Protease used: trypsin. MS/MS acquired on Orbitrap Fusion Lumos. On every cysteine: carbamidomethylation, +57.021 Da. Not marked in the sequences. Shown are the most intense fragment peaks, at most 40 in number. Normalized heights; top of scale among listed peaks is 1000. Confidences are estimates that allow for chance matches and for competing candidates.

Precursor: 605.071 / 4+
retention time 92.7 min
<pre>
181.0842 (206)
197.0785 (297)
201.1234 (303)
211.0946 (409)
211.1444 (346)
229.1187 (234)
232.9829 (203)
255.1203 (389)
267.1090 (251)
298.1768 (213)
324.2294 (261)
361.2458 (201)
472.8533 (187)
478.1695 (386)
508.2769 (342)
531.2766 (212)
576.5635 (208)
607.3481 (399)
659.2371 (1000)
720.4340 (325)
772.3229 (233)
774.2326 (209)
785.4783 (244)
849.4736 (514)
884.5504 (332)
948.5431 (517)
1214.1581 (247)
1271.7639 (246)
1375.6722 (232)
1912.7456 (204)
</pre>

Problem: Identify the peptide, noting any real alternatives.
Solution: {"EHNDYISSISPLIVELVM[Oxidation]TIK": 0.99}

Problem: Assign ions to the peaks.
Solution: 201.1234 (int IS), 211.1444 (int PL), 229.1187 (int VE), 267.1090 (b2), 298.1768 (int ISP), 324.2294 (int PLI), 361.2458 (y3), 478.1695 (b4-H2O), 508.2769 (y4), 607.3481 (y5), 659.2371 (b5), 720.4340 (y6), 772.3229 (b6), 785.4783 (y7-CH4SO), 849.4736 (y7), 884.5504 (y8-CH4SO), 948.5431 (y8), 1271.7639 (y11)